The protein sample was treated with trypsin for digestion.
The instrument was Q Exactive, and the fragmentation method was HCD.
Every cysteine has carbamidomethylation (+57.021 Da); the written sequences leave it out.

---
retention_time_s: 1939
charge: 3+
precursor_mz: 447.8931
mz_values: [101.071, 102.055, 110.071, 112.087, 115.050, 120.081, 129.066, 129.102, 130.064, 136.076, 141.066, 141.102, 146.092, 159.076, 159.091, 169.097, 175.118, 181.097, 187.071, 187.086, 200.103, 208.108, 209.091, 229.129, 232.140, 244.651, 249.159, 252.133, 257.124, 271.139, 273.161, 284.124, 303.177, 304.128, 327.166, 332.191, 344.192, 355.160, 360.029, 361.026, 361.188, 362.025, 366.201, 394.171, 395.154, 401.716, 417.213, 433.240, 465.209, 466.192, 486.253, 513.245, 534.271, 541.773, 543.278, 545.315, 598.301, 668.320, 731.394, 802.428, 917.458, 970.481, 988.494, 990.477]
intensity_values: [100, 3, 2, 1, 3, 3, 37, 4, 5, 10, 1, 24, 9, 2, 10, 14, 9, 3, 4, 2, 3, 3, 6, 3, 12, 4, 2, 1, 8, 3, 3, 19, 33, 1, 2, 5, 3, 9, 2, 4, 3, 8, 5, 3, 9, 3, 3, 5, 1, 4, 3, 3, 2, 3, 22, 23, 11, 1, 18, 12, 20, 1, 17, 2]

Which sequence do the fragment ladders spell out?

For the precursor at m/z 447.8931 in charge state 3+, the neutral mass is 1340.657 Da.

The y-ion series, read from the C-terminus, with a start of 19.018 (water plus a proton):
y1 175.118: +156.100 = R
y2 232.140: +57.022 = G
y3 303.177: +71.037 = A
y? 545.315: +242.138 = a gap (could be E + L/I, or K + N, in either order)
y? 731.394: +186.079 = W
y? 802.428: +71.034 = A
y? 917.458: +115.030 = D
y? 988.494: +71.036 = A
Step from the final y ion to the whole peptide (MH+): 353.17 = an unresolved gap

Starting from a proton (1.007), the b series reads from the N-terminus:
b? 129.066: +128.059 = a gap (could be Q, or A + G, in either order)
b? 257.124: +128.058 = Q

Across the two ladders, b 257.124 to the complement of y 988.494: 97.05 = P

Combined: {128.059}QPADAW{242.138}AGR. These steps give only the mass of each gap.

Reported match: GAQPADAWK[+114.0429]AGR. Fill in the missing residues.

The gap of 128.059 is GA, calculated 128.059.
The gap of 242.138 is K[+114.0429], calculated 242.138.
Calculated mass 1340.659 Da; observed 1340.657 Da.

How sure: confident
Annotated peaks:
* 101.07 = a2+
* 112.09 = imm(R-NH3)
* 129.07 = b2+
* 141.10 = PA-CO internal
* 159.08 = AD-CO internal
* 159.09 = imm(W)
* 169.10 = PA internal
* 175.12 = y1+
* 187.07 = AD internal
* 200.10 = AQ internal
* 229.13 = a3+
* 232.14 = y2+
* 257.12 = b3+
* 273.16 = y4++
* 284.12 = PAD internal
* 303.18 = y3+
* 355.16 = PADA internal
* 366.20 = y5++
* 401.72 = y6++
* 534.27 = y9-H2O++
* 543.28 = y9++
* 545.32 = y4+
* 598.30 = y10-H2O++
* 731.39 = y5+
* 802.43 = y6+
* 917.46 = y7+
* 970.48 = y8-H2O+
* 988.49 = y8+